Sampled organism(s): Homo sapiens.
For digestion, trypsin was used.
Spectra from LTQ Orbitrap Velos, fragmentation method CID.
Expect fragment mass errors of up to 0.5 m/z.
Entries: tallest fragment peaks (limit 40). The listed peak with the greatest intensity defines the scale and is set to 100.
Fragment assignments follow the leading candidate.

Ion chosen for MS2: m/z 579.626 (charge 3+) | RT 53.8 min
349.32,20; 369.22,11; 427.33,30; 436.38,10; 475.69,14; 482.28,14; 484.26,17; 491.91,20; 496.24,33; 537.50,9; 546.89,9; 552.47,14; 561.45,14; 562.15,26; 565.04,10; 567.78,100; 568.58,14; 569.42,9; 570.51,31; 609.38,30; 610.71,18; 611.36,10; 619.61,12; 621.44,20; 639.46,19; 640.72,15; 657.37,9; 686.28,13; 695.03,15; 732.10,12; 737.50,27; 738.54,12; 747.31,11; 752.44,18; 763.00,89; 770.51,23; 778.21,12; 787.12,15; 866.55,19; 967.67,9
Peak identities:
496.24 y4
570.51 b5
427.33 b8-H2O 2+
609.38 y5
737.50 y6
770.51 b7
621.44 b11 2+
491.91 b9-H2O 2+
349.32 y3
866.55 y7
484.26 y8 2+
787.12 b14-H2O 2+
695.03 b12 2+
482.28 b4-NH3
738.54 y6 M+1
369.22 b3-NH3 or y6 2+
436.38 b8 2+
565.04 b10 2+
967.67 y8
657.37 b6
Peptide call: QQEIASITEQLM[Oxidation]TTK, probability 0.99
Molecular formula: C72H125N19O28S
Calculated monoisotopic mass: 1735.8662 Da
Bonds covered: 8 of 14
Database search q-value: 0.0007
Source protein: Telomere-associated protein RIF1 (RIF1, Q5UIP0)
Residues: 218-232
Protein's organism: Homo sapiens
Stretches of unproven order: Q1-A5, T13-K15